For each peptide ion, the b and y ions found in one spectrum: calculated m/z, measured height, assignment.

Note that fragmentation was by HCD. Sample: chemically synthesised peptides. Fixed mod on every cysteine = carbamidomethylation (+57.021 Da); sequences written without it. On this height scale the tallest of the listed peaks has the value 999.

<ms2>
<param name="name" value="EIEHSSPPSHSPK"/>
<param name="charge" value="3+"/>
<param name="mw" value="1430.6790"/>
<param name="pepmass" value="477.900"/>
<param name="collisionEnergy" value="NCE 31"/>
<moz>147.11 234.63 243.13 244.17 326.67 331.20 342.15 375.20 418.72 462.23 468.26 509.24 530.76 551.25 555.29 595.28 596.27 643.29 651.83 652.34 683.30 749.39 836.43 923.46</moz>
<ab>70 50 40 190 90 190 10 420 10 20 110 40 110 20 240 80 40 30 20 999 180 250 60 90</ab>
<annotation>"y1" "y4 2+" "b2" "y2" "y6 2+" "y3" "b6 2+" "y7 2+" "y8 2+" "y9 2+" "y4" "b4" "y10 2+" "b10 2+" "y5" "y11 2+" "b5" "b12 2+" "y12 2+" "y6" "b6" "y7" "y8" "y9"</annotation>
</ms2>

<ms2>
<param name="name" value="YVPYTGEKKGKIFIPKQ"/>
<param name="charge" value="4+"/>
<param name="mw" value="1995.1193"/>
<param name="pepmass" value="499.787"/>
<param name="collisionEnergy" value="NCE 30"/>
<moz>147.08 263.14 275.17 372.22 373.23 396.26 485.31 491.96 529.84 546.32 578.67 593.89 611.69 632.38 686.92 737.44 745.46 818.97</moz>
<ab>150 160 20 190 40 10 20 20 10 60 999 20 20 30 40 190 20 80</ab>
<annotation>"y1" "b2" "y2" "y3" "y6 2+" "y10 3+" "y4" "y13 3+" "y9 2+" "y14 3+" "y15 3+" "y10 2+" "y16 3+" "y5" "y12 2+" "y13 2+" "y6" "y14 2+"</annotation>
</ms2>

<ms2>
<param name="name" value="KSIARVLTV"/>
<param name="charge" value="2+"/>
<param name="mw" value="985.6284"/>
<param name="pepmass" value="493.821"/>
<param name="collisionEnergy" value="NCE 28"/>
<moz>118.09 216.13 219.13 329.22 384.76 435.28 556.36 587.39 655.42 658.42 768.51 771.51 858.54</moz>
<ab>40 50 150 20 90 170 20 30 30 170 120 340 999</ab>
<annotation>"y1" "b2" "y2" "b3" "b7 2+" "b8 2+" "b5" "y5" "b6" "y6" "b7" "y7" "y8"</annotation>
</ms2>

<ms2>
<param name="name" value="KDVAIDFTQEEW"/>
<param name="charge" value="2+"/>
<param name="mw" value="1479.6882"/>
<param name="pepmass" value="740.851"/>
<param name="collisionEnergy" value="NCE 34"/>
<moz>205.10 244.13 334.14 343.20 395.21 414.23 445.73 463.18 527.32 591.24 642.35 789.41 890.46 1018.52 1147.56 1276.61</moz>
<ab>999 270 60 240 20 280 40 20 579 20 360 210 120 140 100 60</ab>
<annotation>"y1" "b2" "y2" "b3" "b7 2+" "b4" "b8 2+" "y3" "b5" "y4" "b6" "b7" "b8" "b9" "b10" "b11"</annotation>
</ms2>

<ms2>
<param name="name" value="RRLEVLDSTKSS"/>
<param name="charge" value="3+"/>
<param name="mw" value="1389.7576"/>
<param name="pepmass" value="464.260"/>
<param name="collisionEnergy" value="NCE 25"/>
<moz>193.08 441.76 535.80 599.85</moz>
<ab>300 400 599 999</ab>
<annotation>"y2" "b7 2+" "b9 2+" "b10 2+"</annotation>
</ms2>

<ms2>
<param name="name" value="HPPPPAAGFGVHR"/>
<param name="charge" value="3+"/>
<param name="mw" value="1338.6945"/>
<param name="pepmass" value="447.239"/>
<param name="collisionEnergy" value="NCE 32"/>
<moz>156.59 175.12 206.13 215.12 234.64 235.12 263.64 299.16 308.17 312.18 332.17 334.68 336.68 372.20 407.72 411.25 429.22 456.25 468.27 504.77 553.30 597.31 601.83 615.34 668.35 672.36 725.37 743.39 814.43 911.48 929.46 1008.54</moz>
<ab>40 240 40 170 120 320 190 70 200 230 410 60 170 80 10 140 420 140 999 470 200 430 80 280 50 669 230 420 190 160 20 90</ab>
<annotation>"y2 2+" "y1" "y3 2+" "b4 2+" "y4 2+" "b2" "b5 2+" "b6 2+" "y5 2+" "y2" "b3" "b7 2+" "y6 2+" "y7 2+" "y8 2+" "y3" "b4" "y9 2+" "y4" "y10 2+" "y11 2+" "b6" "y12 2+" "y5" "b7" "y6" "b8" "y7" "y8" "y9" "b10" "y10"</annotation>
</ms2>

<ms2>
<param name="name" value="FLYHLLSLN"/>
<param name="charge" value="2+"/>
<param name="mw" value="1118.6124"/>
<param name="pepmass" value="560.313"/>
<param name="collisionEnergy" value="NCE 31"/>
<moz>133.06 246.14 261.16 333.18 437.74 559.34 561.28 674.37 696.40 787.45 859.47 874.48 972.55 987.57</moz>
<ab>999 110 70 20 20 10 190 360 10 230 60 320 10 50</ab>
<annotation>"y1" "y2" "b2" "y3" "b7 2+" "y5" "b4" "b5" "y6" "b6" "y7" "b7" "y8" "b8"</annotation>
</ms2>

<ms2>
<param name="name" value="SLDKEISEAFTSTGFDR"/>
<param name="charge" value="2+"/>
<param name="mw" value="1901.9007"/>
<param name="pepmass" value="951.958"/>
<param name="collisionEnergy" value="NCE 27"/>
<moz>175.12 201.12 316.15 444.25 494.24 573.29 595.28 682.32 686.37 773.40 783.36 794.39 851.90 902.45 930.43 973.48 1001.47 1120.55 1130.51 1217.54 1308.63 1330.63 1459.67</moz>
<ab>150 170 60 80 80 440 60 300 420 160 230 440 300 80 400 160 380 50 350 999 90 669 390</ab>
<annotation>"y1" "b2" "b3" "b4" "y4" "b5" "y5" "y6" "b6" "b7" "y7" "y14 2+" "y15 2+" "b8" "y8" "b9" "y9" "b10" "y10" "y11" "b12" "y12" "y13"</annotation>
</ms2>

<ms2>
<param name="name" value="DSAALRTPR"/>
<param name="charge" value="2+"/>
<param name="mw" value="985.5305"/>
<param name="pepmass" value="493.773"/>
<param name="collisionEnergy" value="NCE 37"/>
<moz>175.12 203.07 265.16 272.17 274.10 321.71 345.14 357.22 373.22 392.74 436.26 458.22 529.32 614.33 642.40 713.44 812.43</moz>
<ab>160 160 10 110 180 20 100 40 110 60 999 10 10 50 10 20 10</ab>
<annotation>"y1" "b2" "y4 2+" "y2" "b3" "y5 2+" "b4" "y6 2+" "y3" "y7 2+" "y8 2+" "b5" "y4" "b6" "y5" "y6" "b8"</annotation>
</ms2>

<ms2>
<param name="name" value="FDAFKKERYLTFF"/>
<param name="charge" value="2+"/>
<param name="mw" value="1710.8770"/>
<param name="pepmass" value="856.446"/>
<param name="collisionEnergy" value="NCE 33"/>
<moz>166.09 263.10 313.15 334.14 414.20 481.21 511.77 552.30 593.31 609.30 616.35 649.85 689.88 700.37 725.40 737.40 773.91 782.91 846.45 866.44 975.49 1022.54 1103.59 1185.61 1231.68 1298.69 1378.75 1399.74 1449.79 1564.82</moz>
<ab>120 909 310 999 30 80 60 30 90 10 170 360 110 470 350 40 380 240 200 50 440 60 789 50 440 90 110 60 60 20</ab>
<annotation>"y1" "b2" "y2" "b3" "y3" "b4" "b8 2+" "y8 2+" "b9 2+" "b5" "y9 2+" "b10 2+" "y10 2+" "b11 2+" "y11 2+" "b6" "b12 2+" "y12 2+" "y6" "b7" "y7" "b8" "y8" "b9" "y9" "b10" "y10" "b11" "y11" "y12"</annotation>
</ms2>

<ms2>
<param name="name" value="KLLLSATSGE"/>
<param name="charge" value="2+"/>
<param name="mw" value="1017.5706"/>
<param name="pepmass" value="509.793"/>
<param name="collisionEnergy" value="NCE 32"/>
<moz>148.06 205.08 242.19 292.11 355.27 393.16 464.20 468.35 551.23 555.39 626.42 664.31 727.47 814.50 871.52</moz>
<ab>983 999 98 426 180 180 66 311 98 147 213 66 213 197 147</ab>
<annotation>"y1" "y2" "b2" "y3" "b3" "y4" "y5" "b4" "y6" "b5" "b6" "y7" "b7" "b8" "b9"</annotation>
</ms2>